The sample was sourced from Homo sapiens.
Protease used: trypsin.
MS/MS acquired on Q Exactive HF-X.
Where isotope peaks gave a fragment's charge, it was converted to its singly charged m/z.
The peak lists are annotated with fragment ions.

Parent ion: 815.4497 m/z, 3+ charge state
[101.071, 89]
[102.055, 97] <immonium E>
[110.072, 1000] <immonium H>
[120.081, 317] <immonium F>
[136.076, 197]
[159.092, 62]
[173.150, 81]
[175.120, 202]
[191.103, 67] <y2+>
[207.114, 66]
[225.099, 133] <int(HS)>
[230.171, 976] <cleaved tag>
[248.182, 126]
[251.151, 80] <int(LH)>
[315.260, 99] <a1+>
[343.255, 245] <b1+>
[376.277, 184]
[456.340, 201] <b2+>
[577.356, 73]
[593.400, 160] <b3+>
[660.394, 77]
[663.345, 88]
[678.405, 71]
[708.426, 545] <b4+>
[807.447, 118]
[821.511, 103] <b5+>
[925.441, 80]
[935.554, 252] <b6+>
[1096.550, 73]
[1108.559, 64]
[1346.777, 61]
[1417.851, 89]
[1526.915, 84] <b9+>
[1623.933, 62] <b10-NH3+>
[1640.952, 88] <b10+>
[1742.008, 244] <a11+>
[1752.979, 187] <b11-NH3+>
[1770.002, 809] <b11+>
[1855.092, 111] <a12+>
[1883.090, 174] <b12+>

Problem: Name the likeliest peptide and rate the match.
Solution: (+229.16)-LLHDLNFSK(+229.16)NEIHSFTA (99%)